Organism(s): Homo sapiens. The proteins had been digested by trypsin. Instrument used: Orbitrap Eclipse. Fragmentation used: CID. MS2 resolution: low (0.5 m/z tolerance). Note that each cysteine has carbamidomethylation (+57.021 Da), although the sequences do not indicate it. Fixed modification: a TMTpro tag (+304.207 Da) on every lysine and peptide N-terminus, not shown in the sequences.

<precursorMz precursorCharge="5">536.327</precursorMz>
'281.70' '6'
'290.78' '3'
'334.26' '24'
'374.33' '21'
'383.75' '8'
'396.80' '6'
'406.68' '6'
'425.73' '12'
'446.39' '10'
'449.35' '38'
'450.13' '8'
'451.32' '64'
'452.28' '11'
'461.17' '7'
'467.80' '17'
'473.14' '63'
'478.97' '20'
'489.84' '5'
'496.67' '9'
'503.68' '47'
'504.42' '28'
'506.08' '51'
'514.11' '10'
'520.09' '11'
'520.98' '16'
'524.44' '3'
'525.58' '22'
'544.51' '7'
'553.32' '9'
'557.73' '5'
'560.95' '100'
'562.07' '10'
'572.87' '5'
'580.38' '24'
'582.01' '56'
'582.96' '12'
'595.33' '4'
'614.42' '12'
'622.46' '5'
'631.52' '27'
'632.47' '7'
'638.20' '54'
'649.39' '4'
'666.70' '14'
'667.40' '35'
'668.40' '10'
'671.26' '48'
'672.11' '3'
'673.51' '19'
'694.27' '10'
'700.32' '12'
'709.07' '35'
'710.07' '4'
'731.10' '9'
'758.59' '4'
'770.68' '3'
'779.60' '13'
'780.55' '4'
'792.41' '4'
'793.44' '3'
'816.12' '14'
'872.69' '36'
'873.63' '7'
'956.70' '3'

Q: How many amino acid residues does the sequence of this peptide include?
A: Length: 18 residues.

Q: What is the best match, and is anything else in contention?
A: KGVNLPGAAVDLPAVSEK
Assignment confidence: high

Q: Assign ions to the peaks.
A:
y1 451.32
y2 580.38
y2(2+) 290.78
y3 667.40
y3(2+) 334.26
y4(2+) 383.75
y6(2+) 467.80
y7(2+) 524.44
y8(2+) 582.01
y9(2+) 631.52
y12(2+) 731.10
y13(2+) 779.60
b4(2+) 504.42
b5(2+) 560.95
b7(2+) 638.20
b8(2+) 673.51
b9(2+) 709.07
b10(2+) 758.59
b11(2+) 816.12
b12(2+) 872.69
b14(2+) 956.70
y3-H2O 649.39
y1+i 452.28
y3+i 668.40

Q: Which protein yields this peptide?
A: Pyruvate kinase PKM (PKM, P14618), residues 207 to 224.

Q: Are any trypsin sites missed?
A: 1 (after K1).